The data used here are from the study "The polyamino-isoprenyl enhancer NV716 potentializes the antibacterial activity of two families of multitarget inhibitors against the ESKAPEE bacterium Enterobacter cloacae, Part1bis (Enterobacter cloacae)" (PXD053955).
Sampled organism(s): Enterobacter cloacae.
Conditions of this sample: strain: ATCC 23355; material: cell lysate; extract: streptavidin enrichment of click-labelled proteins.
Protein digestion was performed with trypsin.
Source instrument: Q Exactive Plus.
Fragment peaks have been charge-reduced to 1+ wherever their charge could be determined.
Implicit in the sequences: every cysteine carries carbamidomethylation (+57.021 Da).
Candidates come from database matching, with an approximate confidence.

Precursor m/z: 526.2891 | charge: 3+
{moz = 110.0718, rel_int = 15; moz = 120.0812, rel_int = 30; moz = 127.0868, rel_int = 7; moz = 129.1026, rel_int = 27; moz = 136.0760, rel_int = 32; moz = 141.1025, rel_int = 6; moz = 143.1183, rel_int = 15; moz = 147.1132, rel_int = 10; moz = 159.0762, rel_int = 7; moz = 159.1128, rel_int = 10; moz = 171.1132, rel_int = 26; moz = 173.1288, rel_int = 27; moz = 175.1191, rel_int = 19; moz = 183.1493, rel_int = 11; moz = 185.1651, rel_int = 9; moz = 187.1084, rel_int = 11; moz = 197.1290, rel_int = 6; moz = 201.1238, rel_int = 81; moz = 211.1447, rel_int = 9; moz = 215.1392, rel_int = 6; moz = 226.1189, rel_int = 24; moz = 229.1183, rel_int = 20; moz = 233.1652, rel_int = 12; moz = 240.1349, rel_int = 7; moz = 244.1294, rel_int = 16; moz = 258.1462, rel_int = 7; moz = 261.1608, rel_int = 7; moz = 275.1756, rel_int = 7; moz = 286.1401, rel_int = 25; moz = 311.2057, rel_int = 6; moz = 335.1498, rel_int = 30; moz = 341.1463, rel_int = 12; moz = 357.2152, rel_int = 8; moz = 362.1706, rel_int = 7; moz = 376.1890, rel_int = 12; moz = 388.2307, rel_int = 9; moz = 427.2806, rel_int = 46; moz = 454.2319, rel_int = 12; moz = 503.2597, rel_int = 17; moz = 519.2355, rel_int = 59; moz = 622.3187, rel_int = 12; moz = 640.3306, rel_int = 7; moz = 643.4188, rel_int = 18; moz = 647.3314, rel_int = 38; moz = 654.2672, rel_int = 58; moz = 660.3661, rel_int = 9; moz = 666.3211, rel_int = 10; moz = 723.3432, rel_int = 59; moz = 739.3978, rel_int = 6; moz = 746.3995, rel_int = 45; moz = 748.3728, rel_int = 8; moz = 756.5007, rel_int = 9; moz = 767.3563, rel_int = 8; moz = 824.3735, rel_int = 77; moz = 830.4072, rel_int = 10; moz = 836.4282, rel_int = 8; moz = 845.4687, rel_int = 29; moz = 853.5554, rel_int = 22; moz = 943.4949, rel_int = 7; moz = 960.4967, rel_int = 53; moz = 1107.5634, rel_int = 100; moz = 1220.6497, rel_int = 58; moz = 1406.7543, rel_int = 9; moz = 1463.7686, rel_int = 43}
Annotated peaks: 175.1191 [y1 +R], 519.2355 [y4 +PCS], 647.3314 [y5 +K], 746.3995 [y6 +V], 845.4687 [y7 +V], 960.4967 [y8 +D], 1107.5634 [y9 +F], 1220.6497 [y10 +I], 660.3661 [y11(2+) +V], 1406.7543 [y12 +S], 1463.7686 [y13 +G], 171.1132 [b2 +IG], 258.1462 [b3 +S], 357.2152 [b4 +V], 240.1349 [b3-18], 143.1183 [a2], 226.1189 [int. GSV-18], 244.1294 [int. GSV], 362.1706 [int. FDV], 376.1890 [int. IFD], 120.0812 [Imm-F]
Best hit: IGSVIFDVVKPCSR (almost certain)
Intensity explained: 44% | Cleavages seen: 11 of 13 | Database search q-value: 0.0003 | Observed mass: 1575.845 Da | Stretches of unproven order: P11-S13